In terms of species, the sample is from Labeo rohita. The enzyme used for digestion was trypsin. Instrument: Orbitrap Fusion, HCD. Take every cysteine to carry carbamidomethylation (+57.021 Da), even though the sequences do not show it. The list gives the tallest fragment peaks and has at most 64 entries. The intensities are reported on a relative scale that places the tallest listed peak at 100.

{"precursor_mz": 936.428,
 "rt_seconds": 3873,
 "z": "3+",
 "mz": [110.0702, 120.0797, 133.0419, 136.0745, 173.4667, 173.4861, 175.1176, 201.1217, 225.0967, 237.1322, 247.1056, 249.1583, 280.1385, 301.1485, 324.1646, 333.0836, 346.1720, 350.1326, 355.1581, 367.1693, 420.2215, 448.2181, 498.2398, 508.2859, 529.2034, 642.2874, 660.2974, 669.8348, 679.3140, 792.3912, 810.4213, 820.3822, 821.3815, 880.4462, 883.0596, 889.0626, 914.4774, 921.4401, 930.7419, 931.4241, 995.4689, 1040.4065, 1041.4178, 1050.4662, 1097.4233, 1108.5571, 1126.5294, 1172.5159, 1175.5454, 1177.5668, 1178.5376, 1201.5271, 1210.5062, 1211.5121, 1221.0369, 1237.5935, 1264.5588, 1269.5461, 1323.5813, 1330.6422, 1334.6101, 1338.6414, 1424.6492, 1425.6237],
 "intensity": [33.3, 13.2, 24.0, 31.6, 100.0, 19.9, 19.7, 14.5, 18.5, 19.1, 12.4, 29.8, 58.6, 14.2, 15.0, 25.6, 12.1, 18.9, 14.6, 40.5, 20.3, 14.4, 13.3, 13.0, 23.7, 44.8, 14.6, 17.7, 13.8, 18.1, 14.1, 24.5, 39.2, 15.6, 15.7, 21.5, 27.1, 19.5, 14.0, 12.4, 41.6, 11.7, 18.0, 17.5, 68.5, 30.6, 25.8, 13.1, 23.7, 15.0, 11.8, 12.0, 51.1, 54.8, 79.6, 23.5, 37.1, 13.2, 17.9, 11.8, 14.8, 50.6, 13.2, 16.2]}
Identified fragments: 175.12 y1+, 508.29 y4+, 880.45 y7+, 995.47 y8+, 498.24 y8++, 1108.56 y9+, 1237.59 y10+, 1338.64 y11+, 1172.52 y20++, 1221.04 y21++, 1264.56 y22++, 889.06 y23+++, 280.14 b2+, 367.17 b3+, 679.31 b7+, 792.39 b8+, 921.44 b9+, 1050.47 b10+, 1210.51 b11+, 930.74 parent-NH3+++, 201.12 VT internal, 225.10 HS internal, 110.07 immonium H, 133.04 immonium C(cam), 136.07 immonium Y, 1211.51 b11+ isotope
Candidates, best first:
* [+43.0058]-VHSPSGALEECCVTEIDEDKYAVR [70%]